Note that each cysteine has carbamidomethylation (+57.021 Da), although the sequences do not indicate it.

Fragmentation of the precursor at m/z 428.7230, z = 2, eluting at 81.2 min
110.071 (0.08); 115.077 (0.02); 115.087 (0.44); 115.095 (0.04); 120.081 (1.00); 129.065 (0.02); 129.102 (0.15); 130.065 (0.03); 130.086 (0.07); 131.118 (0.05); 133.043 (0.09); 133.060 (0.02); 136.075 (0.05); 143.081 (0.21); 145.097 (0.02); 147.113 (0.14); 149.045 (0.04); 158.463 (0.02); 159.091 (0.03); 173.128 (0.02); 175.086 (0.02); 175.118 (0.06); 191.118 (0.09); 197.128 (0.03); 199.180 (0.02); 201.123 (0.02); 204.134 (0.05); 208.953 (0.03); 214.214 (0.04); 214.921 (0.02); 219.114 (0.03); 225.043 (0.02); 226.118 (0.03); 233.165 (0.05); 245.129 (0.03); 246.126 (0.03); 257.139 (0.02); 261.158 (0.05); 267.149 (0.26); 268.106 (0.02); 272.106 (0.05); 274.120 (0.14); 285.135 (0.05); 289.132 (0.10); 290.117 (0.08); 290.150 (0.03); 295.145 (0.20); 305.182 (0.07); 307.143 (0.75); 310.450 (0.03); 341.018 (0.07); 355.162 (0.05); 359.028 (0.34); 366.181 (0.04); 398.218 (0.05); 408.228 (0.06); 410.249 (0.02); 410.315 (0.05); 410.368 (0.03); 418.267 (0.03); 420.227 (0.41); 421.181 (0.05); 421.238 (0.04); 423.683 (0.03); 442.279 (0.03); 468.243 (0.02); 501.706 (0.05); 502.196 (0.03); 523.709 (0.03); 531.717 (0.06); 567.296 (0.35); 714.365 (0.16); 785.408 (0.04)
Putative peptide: AAFFLCK
Match probability: 0.99
Other contenders: n/a
PTMs: only the fixed ones
Chemical formula: C41H61N9O9S
Error: +0.2 ppm
Share of listed intensity explained: 71%
From protein: Dehydrogenase/reductase SDR family member 4 (DPMN_171390, A0A9D4E0C3)
Position in protein: 145-151
Observed mass: 855.431 Da
Explained peaks: a2 115.087, immonium F 120.081, y1-H2O 129.102, y1-NH3 130.086, immonium C(cam) 133.043, b2 143.081, y1 147.113, internal AF-CO 191.118, internal AF 219.114, internal FL-CO 233.165, internal LC-CO 246.126, internal FL 261.158, internal FF-CO 267.149, internal LC 274.120, y2-H2O 289.132, y2-NH3 290.117, b3 290.150, internal FF 295.145, y2 307.143, internal AFF 366.181, internal FFL 408.228, y3 420.227, y4 567.296, y5 714.365, y6 785.408

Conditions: Derived from Dreissena rostriformis bugensis. Recorded for this sample: material: digestive gland. Proteins were subjected to digestion with trypsin. MS used: Q Exactive HF-X.